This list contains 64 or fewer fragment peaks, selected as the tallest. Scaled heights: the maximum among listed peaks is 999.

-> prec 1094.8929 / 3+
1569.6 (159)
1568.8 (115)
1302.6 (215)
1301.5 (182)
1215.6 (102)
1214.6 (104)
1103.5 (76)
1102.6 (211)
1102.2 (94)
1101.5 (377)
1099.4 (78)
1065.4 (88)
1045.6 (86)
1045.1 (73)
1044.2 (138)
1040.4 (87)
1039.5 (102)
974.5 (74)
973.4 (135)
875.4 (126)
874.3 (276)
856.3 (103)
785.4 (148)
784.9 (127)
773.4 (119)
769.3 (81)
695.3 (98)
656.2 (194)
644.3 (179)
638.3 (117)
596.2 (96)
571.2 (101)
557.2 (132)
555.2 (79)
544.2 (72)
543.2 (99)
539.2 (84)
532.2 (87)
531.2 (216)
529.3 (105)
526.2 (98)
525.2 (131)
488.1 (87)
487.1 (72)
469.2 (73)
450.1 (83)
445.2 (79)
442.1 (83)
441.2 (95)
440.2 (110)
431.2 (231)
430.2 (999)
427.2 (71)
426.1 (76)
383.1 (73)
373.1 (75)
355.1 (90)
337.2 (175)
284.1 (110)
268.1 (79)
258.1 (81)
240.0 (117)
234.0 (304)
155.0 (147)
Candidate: LGLSADVLSNEQDDQEPGISLGAVTELTPVSK (99%)
PTMs: none; Molecular formula: C140H232N36O54; Precursor mass error: +1.6 ppm; Bond coverage: 17 of 31; Order not shown by the fragments: L1-L3, S4-D6, N10-E11, Q12-E16, P17-I19, G22-A23, P29-V30, S31-K32
What each peak is:
430.2  y4
1101.5  y11
234.0  y2
874.3  y8
431.2  y4 iso1
531.2  y5
656.2  b7
1301.5  y13
644.3  y6
785.4  y16^2+
973.4  y9
557.2  b6
875.4  y8 iso1
773.4  y7
638.3  b7-H2O
1568.8  y16
284.1  b3
1214.6  y12
856.3  b9
532.2  y5 iso1
539.2  b6-H2O
769.3  b8
1099.4  b11
974.5  y9 iso1
487.1  y9^2+

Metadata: Sample origin: Trichodesmium erythraeum IMS101. Sample details: strain: IMS101. Proteins were subjected to digestion with trypsin. The mass spectrometer used for acquisition was Orbitrap Fusion. Fragment masses are of low resolution, good to about 0.5 m/z.